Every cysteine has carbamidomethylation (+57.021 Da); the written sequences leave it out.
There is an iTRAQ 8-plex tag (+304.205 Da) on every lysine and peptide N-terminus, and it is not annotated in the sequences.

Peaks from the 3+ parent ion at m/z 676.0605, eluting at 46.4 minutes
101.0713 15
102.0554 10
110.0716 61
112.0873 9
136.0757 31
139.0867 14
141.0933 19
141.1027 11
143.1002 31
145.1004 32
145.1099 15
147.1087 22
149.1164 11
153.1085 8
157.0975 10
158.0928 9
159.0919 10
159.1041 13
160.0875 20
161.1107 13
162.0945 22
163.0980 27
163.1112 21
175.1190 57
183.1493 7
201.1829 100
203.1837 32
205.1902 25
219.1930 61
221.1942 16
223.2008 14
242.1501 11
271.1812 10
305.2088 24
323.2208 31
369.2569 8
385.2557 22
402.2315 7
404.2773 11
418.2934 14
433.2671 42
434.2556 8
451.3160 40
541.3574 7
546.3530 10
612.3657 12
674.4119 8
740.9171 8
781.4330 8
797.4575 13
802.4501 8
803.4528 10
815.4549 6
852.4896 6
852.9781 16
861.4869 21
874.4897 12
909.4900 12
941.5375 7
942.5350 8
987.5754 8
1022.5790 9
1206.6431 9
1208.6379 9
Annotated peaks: y1 = 175.1190, y3 = 385.2557, y4 = 541.3574, y4^2 = 271.1812, y10^2 = 612.3657, y12^2 = 740.9171, y13^2 = 797.4575, b1 = 433.2671, b2 = 546.3530, b3 = 674.4119, b4 = 803.4528, b5 = 874.4897, b6 = 987.5754, y1-17 = 158.0928, y6-17 = 781.4330, y7-17 = 909.4900, y8-17 = 1022.5790, b12-17^2 = 861.4869, Imm-Q = 101.0713, Imm-E = 102.0554, Imm-R-17 = 112.0873
Candidate: QLQEALLQQERPIR (confidence 99%)
Modifications: only the fixed ones
Molecular formula: C81[13C]7H152N27[15N]O26
Calculated mass: 2025.1638 Da
Intensity explained: 26%
Species: Homo sapiens
Peptide ends: one end was not made by the enzyme

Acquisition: organism=Homo sapiens. The protease used was trypsin. What were the spectra measured on? Q Exactive.